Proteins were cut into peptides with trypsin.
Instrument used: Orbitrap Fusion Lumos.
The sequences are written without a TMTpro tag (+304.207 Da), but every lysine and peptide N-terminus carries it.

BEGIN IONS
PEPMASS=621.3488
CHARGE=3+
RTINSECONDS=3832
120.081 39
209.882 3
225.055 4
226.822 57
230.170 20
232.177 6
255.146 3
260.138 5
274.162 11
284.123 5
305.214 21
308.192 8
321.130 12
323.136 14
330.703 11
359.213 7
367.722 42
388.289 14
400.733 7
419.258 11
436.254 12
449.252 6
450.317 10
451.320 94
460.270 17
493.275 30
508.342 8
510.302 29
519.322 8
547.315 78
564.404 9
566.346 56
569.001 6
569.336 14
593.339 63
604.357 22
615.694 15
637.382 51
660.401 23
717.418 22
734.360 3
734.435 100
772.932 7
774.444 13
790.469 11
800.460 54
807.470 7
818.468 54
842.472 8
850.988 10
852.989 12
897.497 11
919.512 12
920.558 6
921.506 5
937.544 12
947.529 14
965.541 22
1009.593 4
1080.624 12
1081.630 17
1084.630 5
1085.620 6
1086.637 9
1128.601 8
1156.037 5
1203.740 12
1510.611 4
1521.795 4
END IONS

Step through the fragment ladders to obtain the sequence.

The neutral mass of the precursor (m/z 621.3488, 3+) is 1861.025 Da.

Start at 19.018 (water plus a proton) and follow the y series from the C-terminus:
y1 451.320: +432.302 = K(+304.21)
y2 566.346: +115.026 = D
y3 637.382: +71.036 = A
y4 734.435: +97.053 = P
y5 897.497: +163.062 = Y
Subtracting the last y ion from MH+: 964.53 = unidentified residues

The b-ion series, read from the N-terminus, with a start of 1.007 (one proton):
b1 419.258: +418.251 = N with the terminal +304.21
b2 547.315: +128.057 = Q
b3 660.401: +113.086 = L/I
b4 717.418: +57.017 = G
b5 818.468: +101.050 = T
b6 965.541: +147.073 = F
b7 1128.601: +163.060 = Y

The peptide that matches is NQIGTFYPADK, with a calculated mass of 1861.023 Da. These steps cannot tell L from I.

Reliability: 99%
Annotated peaks:
F immonium 120.08
PAD internal 284.12
whole tag 305.21
y4^2 367.72
b1 419.26
y5^2 449.25
y1 451.32
a2 519.32
b2 547.32
y2 566.35
y3 637.38
b3 660.40
b4 717.42
y4 734.44
a5 790.47
b5-18 800.46
b5 818.47
y5 897.50
a6 937.54
b6-18 947.53
b6 965.54
b7 1128.60